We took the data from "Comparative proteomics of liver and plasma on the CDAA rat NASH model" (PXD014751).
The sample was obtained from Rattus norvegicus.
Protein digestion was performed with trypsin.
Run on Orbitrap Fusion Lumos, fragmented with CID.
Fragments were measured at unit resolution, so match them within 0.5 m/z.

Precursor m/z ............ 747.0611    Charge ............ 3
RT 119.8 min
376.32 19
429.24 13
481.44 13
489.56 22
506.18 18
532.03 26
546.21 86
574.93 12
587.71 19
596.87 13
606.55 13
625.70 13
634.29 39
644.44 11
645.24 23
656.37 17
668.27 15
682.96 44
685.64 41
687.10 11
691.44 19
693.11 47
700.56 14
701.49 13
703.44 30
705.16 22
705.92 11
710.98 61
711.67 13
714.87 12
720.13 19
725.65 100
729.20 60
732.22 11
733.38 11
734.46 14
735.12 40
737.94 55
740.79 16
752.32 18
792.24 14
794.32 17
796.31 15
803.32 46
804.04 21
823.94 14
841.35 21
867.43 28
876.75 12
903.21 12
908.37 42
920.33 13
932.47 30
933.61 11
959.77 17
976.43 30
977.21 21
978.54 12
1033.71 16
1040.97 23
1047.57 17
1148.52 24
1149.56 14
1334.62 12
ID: (tmt)-IHSANPELTDGQIQAM(ox)LR (0.99)
Calculated monoisotopic mass: 2238.1630 Da; Order not shown by the fragments: I1-N5, P6-E7, Q12-I13, L17-R18
Assigned peaks:
376.32 19 unassigned
429.24 13 unassigned
481.44 13 unassigned
489.56 22 unassigned
506.18 18 y4
532.03 26 unassigned
546.21 86 b8++
574.93 12 y10++
587.71 19 unassigned
596.87 13 b9++
606.55 13 unassigned
625.70 13 unassigned
634.29 39 y5
644.44 11 unassigned
645.24 23 unassigned
656.37 17 unassigned
668.27 15 unassigned
682.96 44 b11++
685.64 41 unassigned
687.10 11 unassigned
691.44 19 unassigned
693.11 47 unassigned
700.56 14 unassigned
701.49 13 unassigned
703.44 30 unassigned
705.16 22 unassigned
705.92 11 unassigned
710.98 61 unassigned
711.67 13 unassigned
714.87 12 unassigned
720.13 19 unassigned
725.65 100 unassigned
729.20 60 unassigned
732.22 11 unassigned
733.38 11 unassigned
734.46 14 b5-H2O
735.12 40 unassigned
737.94 55 b12-H2O++
740.79 16 unassigned
752.32 18 b5
792.24 14 unassigned
794.32 17 unassigned
796.31 15 unassigned
803.32 46 b13++
804.04 21 unassigned
823.94 14 unassigned
841.35 21 unassigned
867.43 28 b14++
876.75 12 unassigned
903.21 12 b15++
908.37 42 unassigned
920.33 13 unassigned
932.47 30 y8
933.61 11 y8 13C
959.77 17 unassigned
976.43 30 b16++
977.21 21 unassigned
978.54 12 b7
1033.71 16 unassigned
1040.97 23 unassigned
1047.57 17 y9
1148.52 24 y10
1149.56 14 y10 13C
1334.62 12 unassigned